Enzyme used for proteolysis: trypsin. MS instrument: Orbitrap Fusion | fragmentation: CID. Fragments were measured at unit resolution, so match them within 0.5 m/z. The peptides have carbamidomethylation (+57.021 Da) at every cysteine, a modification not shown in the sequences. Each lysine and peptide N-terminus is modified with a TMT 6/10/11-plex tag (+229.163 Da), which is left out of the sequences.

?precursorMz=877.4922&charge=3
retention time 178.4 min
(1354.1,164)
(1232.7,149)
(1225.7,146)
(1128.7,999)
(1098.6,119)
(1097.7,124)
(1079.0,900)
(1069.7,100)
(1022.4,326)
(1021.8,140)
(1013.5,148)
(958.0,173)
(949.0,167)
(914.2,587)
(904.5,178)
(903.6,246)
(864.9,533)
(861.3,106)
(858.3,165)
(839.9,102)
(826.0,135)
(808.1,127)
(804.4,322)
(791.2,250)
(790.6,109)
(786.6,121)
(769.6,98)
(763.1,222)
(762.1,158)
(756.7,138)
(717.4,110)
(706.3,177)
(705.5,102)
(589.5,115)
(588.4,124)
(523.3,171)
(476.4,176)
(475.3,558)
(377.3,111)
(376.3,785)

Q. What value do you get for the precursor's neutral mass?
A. A neutral mass of 2629.455 Da follows from (m/z − 1.00728) × 3.

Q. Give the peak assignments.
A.
| m/z | ion |
|---|---|
| 376.3 | y1 |
| 475.3 | y2 |
| 476.4 | y2+i |
| 523.3 | a3 |
| 588.4 | y3 |
| 706.3 | b11^2 |
| 717.4 | y4 |
| 786.6 | y5-18 |
| 791.2 | b13^2 |
| 804.4 | y5 |
| 864.9 | b14^2 |
| 903.6 | y6 |
| 904.5 | y6+i |
| 914.2 | b15^2 |
| 958.0 | b16^2 or y16-18^2 |
| 1022.4 | b17^2 |
| 1069.7 | b18-18^2 or a8 |
| 1079.0 | b18^2 |
| 1097.7 | b8 |
| 1225.7 | b9 |

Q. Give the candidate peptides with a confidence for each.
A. FSSFQGTLQQGLGFVSELVK, probability 99%